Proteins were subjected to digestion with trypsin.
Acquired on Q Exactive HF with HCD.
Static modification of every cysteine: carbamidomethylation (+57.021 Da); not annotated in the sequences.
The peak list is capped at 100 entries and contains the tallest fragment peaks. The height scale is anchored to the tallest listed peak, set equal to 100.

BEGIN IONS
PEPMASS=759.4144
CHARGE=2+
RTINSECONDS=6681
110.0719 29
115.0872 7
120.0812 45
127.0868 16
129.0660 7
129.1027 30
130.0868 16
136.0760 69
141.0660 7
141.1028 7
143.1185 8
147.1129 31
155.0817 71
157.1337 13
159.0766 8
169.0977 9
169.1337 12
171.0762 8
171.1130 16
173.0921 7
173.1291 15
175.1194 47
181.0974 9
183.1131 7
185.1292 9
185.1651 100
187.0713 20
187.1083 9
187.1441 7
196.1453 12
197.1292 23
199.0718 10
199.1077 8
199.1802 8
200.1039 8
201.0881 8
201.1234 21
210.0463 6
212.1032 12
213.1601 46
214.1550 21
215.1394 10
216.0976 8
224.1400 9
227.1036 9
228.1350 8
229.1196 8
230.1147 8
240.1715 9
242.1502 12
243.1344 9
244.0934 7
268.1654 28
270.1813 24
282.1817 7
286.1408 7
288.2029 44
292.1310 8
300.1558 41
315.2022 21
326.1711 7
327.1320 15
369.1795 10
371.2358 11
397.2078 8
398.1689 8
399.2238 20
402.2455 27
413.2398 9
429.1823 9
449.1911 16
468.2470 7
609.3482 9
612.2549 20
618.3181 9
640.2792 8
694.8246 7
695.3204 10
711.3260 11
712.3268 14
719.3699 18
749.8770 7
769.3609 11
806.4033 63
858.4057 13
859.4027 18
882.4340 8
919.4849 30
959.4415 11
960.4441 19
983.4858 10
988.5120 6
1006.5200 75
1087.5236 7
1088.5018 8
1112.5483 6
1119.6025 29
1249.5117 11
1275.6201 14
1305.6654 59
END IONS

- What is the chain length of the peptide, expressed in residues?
  14 amino acid residues.

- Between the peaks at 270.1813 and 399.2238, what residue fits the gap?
  The separation is 129.0425, consistent with glutamate (E) at residue mass 129.0426.

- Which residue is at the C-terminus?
  Arginine [R].

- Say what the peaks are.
  175.1194 → y1
185.1651 → a2
213.1601 → b2
270.1813 → b3
288.2029 → y2
300.1558 → int(IGE)
399.2238 → b4
402.2455 → y3
413.2398 → int(IGEL)
618.3181 → y5
719.3699 → y6
806.4033 → y7
919.4849 → y8
988.5120 → y9-H2O
1006.5200 → y9
1119.6025 → y10
1305.6654 → y12

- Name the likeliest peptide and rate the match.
  VIGELSLSTTDNIR
Reliability: almost certain
Alternatives: none close

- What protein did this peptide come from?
  Ubiquitin carboxyl-terminal hydrolase (usp-4, V6CJY2, Caenorhabditis elegans), residues 176 to 189.

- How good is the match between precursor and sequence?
  Expected m/z 759.4121; deviation +3.0 ppm.